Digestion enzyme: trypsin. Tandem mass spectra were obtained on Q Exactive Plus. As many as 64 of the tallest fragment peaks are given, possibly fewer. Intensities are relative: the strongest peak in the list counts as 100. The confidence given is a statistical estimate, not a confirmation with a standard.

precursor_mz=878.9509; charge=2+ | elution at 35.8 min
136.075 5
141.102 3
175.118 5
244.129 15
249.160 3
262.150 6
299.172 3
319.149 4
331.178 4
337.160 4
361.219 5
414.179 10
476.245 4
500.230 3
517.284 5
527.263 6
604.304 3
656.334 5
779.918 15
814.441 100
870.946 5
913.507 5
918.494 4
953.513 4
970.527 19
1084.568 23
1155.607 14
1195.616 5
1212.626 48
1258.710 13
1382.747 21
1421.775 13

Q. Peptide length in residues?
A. Its length is 18 residues.

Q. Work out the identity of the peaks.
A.
175.12  y1
262.15  y2
361.22  y3
476.25  y4
604.30  y5
814.44  y7
913.51  y8
970.53  y9
1084.57  y10
1155.61  y11
1212.63  y12
1382.75  y14
244.13  b3
414.18  b5-H2O
527.26  b6-H2O
299.17  int. GLGA

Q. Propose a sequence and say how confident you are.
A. SVGMGLGANGVPLQDVSR
ID confidence: 0.99

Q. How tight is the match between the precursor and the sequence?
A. Expected m/z 878.9542; deviation -3.7 ppm.

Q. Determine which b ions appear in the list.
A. b3.

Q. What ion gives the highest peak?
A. What appears at m/z 814.441 is y7, namely the last 7 residues (PLQDVSR), charge 1+.